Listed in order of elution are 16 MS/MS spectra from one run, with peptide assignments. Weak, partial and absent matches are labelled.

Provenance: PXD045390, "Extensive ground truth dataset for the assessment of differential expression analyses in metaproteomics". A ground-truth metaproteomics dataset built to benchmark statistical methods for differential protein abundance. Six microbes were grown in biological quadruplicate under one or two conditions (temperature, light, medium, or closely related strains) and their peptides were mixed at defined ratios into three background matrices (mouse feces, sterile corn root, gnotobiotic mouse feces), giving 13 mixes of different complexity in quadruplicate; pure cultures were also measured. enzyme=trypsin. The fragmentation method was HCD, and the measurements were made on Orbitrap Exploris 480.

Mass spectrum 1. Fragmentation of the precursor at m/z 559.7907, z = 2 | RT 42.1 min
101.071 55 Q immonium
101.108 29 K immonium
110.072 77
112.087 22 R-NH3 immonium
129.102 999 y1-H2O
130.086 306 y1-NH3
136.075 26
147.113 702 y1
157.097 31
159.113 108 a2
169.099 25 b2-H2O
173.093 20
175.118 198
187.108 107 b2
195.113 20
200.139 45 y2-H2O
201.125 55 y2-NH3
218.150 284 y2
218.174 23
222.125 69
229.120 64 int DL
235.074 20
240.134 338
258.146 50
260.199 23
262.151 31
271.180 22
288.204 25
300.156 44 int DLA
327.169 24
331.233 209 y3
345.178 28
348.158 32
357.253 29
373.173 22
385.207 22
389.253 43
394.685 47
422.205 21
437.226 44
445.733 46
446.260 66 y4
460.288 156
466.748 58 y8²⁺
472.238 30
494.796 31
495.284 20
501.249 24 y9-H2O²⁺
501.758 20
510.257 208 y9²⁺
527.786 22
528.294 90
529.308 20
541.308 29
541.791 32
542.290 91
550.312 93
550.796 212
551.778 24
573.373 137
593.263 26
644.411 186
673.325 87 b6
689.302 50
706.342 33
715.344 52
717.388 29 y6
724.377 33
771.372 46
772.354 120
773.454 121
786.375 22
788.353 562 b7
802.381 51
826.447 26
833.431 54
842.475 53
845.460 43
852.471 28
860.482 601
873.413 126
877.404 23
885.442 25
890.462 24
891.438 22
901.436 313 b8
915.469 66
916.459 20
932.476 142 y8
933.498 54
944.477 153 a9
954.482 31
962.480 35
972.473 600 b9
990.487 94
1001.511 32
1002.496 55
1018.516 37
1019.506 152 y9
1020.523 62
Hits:
1) VSSQRDDLAK: 99%

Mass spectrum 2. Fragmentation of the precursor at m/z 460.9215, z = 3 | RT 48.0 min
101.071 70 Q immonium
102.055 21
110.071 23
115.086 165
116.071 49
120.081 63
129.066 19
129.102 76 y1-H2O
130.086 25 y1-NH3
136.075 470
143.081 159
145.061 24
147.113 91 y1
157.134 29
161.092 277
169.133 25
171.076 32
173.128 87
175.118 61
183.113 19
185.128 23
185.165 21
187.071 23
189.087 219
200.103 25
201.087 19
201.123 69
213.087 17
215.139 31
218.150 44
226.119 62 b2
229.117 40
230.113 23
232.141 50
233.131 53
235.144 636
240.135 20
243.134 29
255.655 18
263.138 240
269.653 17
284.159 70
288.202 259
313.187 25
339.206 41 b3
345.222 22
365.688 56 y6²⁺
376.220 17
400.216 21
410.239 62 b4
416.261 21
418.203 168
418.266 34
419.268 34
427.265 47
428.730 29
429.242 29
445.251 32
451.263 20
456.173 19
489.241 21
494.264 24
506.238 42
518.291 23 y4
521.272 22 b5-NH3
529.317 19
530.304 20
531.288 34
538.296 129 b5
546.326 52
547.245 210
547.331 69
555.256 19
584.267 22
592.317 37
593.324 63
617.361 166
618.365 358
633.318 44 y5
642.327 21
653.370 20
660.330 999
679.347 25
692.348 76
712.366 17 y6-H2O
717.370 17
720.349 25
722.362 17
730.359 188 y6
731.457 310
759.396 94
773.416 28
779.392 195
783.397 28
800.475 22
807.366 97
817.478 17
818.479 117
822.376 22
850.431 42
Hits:
1) PQLAQLPDDQKK: 90%

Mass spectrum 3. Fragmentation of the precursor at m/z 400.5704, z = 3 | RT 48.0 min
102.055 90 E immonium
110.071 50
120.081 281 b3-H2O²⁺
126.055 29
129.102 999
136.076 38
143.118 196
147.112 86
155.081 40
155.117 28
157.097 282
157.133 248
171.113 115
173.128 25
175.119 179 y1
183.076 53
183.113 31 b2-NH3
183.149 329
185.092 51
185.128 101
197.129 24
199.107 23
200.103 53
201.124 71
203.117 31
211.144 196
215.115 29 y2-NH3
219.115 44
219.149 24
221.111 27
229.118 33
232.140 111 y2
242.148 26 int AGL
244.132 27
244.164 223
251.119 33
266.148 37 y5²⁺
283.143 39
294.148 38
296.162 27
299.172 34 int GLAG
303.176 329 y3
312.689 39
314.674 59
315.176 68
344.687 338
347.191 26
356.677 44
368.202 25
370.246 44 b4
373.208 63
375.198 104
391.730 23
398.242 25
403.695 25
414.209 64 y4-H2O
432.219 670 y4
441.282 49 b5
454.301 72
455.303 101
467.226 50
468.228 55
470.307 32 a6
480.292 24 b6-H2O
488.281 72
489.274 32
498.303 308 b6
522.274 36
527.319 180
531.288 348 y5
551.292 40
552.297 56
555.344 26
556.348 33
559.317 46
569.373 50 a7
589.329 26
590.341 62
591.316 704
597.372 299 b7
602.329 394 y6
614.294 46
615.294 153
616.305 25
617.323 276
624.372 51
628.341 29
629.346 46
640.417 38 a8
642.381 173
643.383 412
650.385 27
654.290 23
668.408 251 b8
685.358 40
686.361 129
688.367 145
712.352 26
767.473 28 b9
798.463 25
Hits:
1) KAGLAGVAVEAGR as its M+1 isotope: 99%

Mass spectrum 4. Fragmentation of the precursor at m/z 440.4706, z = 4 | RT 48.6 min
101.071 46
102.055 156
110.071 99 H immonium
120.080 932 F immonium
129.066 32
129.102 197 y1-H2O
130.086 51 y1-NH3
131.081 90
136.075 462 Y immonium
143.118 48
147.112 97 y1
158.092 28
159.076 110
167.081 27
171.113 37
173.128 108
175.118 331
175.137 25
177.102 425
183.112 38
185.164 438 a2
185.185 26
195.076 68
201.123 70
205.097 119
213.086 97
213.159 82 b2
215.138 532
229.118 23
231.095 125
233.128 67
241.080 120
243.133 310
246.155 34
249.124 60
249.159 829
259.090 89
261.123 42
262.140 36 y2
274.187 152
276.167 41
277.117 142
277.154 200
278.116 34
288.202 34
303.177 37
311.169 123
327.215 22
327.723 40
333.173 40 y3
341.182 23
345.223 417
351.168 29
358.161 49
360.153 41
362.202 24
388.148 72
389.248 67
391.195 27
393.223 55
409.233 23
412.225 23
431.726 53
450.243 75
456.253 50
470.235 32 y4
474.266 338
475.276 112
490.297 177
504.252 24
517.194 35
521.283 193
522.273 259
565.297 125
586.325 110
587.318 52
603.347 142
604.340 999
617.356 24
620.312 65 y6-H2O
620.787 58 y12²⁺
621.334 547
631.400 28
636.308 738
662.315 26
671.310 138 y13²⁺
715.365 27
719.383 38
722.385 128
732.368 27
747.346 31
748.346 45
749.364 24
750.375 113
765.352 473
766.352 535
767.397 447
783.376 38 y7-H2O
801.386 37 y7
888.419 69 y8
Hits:
1) VIGFTGASHSYPAHADK as its M+1 isotope: 95%

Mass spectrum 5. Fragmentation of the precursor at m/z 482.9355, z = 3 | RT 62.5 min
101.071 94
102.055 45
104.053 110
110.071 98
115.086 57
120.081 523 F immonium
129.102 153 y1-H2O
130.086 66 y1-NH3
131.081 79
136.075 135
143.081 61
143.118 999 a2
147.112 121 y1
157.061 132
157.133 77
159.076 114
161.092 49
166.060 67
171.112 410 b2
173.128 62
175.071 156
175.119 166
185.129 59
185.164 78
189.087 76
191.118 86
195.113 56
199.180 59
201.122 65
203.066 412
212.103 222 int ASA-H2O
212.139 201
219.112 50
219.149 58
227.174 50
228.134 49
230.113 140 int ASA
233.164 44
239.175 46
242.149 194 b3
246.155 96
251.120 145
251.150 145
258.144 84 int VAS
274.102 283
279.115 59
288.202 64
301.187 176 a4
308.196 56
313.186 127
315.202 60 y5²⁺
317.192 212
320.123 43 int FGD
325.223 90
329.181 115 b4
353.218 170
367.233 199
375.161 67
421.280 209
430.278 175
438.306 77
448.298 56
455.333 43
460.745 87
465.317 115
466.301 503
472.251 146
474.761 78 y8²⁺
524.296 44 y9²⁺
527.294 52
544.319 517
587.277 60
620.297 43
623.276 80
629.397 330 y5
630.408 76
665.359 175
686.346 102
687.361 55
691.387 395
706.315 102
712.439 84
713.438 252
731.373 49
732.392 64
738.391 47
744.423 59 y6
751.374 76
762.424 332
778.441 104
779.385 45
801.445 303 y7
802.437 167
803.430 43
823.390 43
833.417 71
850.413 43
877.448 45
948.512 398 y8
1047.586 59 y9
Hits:
1) AVASAVFGDPTK[+57.0215]VK: 70%
2) something else: 30%

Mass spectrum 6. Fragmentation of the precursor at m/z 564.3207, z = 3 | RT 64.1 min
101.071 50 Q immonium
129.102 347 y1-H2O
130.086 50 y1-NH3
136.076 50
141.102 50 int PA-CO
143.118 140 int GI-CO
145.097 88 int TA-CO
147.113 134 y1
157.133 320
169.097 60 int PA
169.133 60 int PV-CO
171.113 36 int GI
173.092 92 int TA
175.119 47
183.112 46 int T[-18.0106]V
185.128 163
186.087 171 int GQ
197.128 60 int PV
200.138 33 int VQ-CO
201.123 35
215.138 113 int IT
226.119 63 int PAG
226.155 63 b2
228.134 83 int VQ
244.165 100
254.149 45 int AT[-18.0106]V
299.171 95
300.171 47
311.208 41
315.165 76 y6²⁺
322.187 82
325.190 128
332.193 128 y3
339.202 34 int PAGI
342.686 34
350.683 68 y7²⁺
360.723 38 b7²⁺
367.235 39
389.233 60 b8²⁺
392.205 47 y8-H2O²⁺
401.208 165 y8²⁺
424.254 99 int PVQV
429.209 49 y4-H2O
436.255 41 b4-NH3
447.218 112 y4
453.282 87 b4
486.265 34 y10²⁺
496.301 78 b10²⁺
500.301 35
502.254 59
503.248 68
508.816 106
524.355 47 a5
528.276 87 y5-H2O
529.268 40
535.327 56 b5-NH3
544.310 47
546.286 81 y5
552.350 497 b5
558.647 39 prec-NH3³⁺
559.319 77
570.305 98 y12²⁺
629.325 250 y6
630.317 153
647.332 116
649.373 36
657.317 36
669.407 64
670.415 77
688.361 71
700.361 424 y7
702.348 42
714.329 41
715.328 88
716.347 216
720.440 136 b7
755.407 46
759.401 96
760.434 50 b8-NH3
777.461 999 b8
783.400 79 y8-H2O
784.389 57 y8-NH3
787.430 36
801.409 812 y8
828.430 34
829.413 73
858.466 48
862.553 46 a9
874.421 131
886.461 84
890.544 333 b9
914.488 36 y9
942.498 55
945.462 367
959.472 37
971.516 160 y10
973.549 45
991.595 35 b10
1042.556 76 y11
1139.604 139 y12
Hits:
1) KPVQVPAGITAT[-18.0106]VDGQK: 80%
2) KPVQVPAGITATVD[-18.0106]GQK: 5%
3) something else: 15%
Localization is not certain.

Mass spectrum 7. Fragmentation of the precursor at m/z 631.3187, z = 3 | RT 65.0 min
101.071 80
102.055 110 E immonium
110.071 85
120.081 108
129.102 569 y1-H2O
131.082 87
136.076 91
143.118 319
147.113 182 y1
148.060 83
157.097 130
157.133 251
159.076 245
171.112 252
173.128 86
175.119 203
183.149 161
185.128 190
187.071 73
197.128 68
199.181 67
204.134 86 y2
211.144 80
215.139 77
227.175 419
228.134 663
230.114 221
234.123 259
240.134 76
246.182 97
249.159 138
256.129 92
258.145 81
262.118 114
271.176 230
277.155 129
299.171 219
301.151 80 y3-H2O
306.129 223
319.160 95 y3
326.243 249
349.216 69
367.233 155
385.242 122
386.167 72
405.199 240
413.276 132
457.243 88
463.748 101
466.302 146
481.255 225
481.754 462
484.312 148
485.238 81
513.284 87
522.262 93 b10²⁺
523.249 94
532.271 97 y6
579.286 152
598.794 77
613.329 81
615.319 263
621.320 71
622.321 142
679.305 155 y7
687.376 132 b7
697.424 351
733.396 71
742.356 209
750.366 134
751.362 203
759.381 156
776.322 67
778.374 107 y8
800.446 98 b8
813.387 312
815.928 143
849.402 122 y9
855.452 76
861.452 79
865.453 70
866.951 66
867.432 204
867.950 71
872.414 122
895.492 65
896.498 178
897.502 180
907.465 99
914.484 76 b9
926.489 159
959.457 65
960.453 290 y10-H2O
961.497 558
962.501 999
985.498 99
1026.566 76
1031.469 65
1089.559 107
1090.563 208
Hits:
1) KATTVGEINEAVM[+15.9949]AAAN[+0.9840]GK: 90%

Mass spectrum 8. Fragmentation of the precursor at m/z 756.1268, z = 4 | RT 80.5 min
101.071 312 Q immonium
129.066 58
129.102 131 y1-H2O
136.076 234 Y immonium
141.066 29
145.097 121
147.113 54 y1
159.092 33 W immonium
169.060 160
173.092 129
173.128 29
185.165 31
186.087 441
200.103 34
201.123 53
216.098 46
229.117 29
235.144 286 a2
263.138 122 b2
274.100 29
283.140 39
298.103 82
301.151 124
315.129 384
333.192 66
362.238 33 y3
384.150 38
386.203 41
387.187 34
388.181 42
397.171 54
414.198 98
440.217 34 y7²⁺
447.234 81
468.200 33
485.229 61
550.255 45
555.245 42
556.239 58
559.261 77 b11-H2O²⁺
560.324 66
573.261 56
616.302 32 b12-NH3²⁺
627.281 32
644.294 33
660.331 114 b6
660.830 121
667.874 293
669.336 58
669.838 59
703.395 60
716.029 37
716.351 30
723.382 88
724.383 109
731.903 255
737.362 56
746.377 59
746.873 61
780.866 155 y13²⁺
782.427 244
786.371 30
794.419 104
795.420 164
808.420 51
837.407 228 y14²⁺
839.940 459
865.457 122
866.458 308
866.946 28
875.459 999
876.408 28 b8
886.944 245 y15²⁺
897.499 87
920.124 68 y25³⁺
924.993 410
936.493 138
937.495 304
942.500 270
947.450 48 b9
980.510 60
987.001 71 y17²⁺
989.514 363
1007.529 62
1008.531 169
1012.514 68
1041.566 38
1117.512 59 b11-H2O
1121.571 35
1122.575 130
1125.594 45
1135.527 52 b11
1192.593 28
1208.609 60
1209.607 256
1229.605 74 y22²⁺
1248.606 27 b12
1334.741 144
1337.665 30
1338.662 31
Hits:
1) YVDGKPSEATSIVLSTQHLDESWDSKK as its M+1 isotope: 99%

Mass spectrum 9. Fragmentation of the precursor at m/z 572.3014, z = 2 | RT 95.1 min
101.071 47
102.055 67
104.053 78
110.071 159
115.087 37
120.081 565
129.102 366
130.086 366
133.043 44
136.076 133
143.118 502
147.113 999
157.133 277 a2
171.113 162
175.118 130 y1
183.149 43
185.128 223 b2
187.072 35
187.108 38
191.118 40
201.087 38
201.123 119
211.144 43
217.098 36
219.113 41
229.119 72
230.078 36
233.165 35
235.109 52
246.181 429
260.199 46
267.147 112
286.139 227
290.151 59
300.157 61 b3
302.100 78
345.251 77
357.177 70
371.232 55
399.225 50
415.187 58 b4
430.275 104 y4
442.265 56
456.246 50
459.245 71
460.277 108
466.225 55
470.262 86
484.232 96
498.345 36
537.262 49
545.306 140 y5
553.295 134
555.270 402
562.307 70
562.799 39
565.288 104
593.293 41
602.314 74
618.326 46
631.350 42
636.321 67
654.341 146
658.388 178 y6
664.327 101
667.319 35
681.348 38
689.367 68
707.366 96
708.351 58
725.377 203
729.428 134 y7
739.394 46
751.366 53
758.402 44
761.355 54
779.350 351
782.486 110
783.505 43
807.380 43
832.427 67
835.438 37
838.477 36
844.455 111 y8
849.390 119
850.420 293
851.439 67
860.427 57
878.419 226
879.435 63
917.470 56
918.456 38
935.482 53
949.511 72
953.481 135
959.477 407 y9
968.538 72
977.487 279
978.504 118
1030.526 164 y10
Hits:
1) LADDALDAAIR: 99%

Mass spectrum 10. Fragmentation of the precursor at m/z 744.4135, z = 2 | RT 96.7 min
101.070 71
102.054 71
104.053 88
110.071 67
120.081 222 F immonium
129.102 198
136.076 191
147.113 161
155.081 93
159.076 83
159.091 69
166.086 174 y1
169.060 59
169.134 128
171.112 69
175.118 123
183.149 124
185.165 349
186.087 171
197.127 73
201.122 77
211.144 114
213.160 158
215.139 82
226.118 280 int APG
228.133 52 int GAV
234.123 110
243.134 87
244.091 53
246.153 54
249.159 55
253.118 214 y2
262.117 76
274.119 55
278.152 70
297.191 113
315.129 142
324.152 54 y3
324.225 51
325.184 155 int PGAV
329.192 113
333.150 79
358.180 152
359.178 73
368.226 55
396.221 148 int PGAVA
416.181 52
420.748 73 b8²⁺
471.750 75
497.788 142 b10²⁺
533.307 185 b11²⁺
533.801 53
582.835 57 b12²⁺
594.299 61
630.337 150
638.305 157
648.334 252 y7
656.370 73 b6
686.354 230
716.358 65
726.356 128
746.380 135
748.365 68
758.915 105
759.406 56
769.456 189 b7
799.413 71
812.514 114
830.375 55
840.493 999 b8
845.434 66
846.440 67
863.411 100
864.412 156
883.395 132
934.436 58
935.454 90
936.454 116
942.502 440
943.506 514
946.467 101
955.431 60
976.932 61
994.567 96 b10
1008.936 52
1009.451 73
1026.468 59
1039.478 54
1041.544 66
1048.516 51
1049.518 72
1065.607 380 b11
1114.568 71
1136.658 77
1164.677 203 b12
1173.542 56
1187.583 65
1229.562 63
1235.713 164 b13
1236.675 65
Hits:
1) RPSTTILAPGAVASF: 99%

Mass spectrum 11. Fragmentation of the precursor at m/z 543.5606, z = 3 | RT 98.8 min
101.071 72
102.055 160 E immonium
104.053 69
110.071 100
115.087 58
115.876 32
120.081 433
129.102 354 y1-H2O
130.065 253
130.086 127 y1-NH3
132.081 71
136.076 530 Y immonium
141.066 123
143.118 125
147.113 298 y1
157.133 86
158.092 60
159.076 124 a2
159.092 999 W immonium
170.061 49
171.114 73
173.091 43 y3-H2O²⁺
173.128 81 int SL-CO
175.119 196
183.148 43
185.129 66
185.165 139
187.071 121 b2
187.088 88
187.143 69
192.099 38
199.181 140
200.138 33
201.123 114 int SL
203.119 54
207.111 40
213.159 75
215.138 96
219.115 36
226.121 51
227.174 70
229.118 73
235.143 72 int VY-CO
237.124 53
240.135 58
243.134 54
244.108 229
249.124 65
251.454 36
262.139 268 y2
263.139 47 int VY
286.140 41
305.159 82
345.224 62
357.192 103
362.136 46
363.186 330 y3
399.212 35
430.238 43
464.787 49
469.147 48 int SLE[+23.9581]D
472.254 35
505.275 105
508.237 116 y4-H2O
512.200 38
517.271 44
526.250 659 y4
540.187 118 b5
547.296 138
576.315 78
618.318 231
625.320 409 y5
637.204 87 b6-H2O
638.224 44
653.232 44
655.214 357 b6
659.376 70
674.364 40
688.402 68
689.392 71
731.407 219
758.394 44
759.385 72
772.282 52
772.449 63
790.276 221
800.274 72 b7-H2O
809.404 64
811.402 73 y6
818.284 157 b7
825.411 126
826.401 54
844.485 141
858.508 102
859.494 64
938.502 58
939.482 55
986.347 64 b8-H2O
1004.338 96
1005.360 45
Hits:
1) GESLEDYWVYTDK + an aluminium ion in place of three protons (+23.958 Da) (site open): 90%

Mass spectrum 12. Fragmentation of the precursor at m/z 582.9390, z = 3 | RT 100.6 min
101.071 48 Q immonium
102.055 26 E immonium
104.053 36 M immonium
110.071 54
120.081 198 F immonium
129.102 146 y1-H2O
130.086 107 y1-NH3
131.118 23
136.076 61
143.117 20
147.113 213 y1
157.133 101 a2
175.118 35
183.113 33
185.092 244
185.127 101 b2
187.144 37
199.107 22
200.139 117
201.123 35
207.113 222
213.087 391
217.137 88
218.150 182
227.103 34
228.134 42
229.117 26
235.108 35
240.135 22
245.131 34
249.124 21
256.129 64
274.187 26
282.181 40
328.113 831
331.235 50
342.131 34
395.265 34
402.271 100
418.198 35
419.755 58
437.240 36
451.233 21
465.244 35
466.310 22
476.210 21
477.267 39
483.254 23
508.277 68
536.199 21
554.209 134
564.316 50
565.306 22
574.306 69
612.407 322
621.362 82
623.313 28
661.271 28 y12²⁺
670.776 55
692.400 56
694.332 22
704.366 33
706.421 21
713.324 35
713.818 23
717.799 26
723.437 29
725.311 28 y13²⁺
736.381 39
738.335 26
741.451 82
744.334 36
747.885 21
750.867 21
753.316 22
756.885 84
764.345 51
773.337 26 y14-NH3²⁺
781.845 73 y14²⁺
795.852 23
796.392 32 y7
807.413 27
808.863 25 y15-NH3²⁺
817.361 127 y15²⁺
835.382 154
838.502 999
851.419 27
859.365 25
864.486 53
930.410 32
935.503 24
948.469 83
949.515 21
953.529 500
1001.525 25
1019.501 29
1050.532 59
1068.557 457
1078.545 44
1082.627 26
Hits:
1) IALQGTEAEGMSNLFK and a calcium ion in place of two protons (+37.947 Da), position not fixed by the fragments: 30%
2) something else: 70%

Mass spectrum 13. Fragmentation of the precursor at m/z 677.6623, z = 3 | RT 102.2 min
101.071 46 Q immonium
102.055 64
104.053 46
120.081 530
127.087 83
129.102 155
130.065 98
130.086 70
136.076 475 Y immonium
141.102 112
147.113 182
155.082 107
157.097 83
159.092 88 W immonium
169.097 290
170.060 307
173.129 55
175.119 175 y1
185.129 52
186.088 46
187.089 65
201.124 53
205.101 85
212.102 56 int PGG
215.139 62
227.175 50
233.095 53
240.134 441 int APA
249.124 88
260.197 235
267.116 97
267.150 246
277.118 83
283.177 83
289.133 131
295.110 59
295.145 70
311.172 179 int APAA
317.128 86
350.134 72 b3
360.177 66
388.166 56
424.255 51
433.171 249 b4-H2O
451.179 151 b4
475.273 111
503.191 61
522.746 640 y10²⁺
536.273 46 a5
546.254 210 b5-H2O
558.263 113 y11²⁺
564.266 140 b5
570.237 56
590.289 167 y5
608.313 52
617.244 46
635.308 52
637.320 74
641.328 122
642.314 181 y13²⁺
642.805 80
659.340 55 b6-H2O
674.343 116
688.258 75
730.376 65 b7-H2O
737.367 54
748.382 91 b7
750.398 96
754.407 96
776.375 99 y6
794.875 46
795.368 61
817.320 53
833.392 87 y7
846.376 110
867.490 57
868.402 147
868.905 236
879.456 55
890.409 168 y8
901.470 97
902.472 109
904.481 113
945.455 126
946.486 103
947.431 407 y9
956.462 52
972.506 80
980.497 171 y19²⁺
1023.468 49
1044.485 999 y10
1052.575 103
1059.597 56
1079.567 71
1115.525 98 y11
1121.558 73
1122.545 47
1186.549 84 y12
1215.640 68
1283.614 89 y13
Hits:
1) ADYTIIAPAAPGGGWDQTAR: 90%

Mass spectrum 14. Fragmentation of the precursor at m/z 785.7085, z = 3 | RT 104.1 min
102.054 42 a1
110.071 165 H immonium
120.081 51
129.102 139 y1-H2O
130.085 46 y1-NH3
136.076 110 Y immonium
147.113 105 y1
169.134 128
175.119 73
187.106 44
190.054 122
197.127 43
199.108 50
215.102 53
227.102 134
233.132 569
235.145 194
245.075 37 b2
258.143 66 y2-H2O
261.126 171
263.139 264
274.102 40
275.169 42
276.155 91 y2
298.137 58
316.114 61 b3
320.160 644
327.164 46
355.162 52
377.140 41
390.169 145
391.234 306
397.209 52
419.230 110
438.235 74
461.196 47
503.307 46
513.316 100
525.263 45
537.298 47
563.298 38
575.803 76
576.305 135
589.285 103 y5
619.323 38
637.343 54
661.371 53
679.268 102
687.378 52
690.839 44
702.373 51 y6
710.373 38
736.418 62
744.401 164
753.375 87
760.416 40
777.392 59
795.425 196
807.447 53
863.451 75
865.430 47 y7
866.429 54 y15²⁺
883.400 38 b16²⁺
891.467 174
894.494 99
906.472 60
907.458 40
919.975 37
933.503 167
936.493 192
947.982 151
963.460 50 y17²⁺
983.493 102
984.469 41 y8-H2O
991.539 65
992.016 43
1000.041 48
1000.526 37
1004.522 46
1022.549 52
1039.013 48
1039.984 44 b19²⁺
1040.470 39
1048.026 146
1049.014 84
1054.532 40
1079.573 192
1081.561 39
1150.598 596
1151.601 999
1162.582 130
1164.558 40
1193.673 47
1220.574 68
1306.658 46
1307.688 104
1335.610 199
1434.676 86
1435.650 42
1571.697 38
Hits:
1) EDALGHDIMIAADHYLPTDEK as its M+1 isotope: 70%
2) something else: 30%

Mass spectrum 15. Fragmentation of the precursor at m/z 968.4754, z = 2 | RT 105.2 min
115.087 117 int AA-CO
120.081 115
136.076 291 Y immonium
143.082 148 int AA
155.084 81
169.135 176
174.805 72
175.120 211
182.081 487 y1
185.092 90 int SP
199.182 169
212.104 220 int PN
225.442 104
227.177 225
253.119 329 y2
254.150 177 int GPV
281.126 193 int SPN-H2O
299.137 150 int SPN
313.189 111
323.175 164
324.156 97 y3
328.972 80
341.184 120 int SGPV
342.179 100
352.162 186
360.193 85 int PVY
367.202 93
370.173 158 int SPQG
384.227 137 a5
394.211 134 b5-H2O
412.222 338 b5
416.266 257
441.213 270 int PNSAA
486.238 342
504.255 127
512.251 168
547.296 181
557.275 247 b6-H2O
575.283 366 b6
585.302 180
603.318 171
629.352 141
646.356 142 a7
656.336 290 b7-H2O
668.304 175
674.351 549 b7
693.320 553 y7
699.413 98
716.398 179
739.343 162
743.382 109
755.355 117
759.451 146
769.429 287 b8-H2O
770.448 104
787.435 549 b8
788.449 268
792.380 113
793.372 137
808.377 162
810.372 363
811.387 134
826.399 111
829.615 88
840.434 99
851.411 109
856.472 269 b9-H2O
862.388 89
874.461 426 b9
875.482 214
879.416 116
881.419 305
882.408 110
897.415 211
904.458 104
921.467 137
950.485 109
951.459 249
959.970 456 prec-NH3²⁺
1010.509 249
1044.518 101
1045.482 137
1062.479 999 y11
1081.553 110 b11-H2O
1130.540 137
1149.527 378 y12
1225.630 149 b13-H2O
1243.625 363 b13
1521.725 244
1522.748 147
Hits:
1) ASGPVYVLSPQGSPNSAAAY: 90%

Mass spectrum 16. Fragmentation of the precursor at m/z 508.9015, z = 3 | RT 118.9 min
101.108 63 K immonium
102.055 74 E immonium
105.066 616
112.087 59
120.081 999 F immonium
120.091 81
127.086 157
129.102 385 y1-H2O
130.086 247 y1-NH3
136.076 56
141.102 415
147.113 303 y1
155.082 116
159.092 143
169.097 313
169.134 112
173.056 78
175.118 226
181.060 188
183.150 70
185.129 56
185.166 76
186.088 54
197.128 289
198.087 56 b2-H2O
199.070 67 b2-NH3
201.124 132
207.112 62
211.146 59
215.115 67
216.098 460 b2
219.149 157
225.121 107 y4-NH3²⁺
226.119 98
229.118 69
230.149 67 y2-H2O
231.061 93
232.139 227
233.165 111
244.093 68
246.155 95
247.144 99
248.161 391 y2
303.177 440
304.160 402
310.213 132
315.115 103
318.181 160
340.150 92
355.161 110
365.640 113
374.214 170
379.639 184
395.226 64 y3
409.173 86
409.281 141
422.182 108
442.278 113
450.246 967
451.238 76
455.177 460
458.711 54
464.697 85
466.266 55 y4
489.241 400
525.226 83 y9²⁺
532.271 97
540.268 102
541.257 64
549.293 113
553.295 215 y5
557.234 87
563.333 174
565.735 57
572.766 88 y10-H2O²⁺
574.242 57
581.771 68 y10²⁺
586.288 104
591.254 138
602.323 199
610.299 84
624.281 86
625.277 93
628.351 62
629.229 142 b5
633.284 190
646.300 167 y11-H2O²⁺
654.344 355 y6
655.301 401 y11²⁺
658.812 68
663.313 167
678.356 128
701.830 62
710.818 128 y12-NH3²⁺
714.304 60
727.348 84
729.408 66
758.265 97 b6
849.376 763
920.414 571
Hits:
1) SQFLDEITSAFTK, carrying a calcium ion in place of two protons (+37.947 Da) at an undetermined site: 90%